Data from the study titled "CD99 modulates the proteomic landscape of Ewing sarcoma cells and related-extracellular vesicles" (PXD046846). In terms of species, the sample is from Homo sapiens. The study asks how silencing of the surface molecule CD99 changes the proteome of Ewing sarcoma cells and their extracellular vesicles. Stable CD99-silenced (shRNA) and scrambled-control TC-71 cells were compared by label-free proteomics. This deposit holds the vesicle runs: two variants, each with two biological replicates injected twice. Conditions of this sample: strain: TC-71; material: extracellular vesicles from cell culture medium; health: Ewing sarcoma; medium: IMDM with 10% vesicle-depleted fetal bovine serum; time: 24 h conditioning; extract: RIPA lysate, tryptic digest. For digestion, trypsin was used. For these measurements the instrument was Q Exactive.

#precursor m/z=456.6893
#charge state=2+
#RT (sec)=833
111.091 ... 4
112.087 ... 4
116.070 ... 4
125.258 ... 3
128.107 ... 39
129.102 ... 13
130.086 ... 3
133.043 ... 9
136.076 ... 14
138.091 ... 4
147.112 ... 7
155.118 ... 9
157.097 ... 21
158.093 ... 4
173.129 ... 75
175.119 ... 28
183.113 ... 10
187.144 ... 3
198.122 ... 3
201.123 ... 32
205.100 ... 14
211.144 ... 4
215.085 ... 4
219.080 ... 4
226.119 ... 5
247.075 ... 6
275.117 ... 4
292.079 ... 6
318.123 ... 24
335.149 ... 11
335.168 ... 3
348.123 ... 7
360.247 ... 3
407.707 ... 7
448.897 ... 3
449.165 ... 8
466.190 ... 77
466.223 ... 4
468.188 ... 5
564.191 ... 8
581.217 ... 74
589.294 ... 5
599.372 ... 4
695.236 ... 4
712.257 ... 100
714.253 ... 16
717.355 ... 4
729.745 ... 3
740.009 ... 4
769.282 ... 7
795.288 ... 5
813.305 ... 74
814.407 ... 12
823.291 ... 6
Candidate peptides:
1. VTMN(+0.98)MC(+57.02)R	firm
Elemental formula: C34H61N11O12S3; Monoisotopic mass: 911.3663 Da; Precursor mass error: -2.5 ppm; Share of listed intensity explained: 70%; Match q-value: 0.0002; Species: Bos taurus; Observed mass: 911.364 Da; Residues the ladder does not order: none
Assigned peaks:
imm(R-17)	112.087
imm(C(cam))	133.043
y1-17	158.093
a2	173.129
y1	175.119
b2-18	183.113
b2	201.123
int. MN(+0.98)-28	219.080
int. MN(+0.98)	247.075
int. MC(+57.02)	292.079
y2-17	318.123
y2	335.149
y5-17^2	348.123
y3-17	449.165
y3	466.190
y4-17	564.191
y4	581.217
y5-17	695.236
y5	712.257
y6-18	795.288
y6	813.305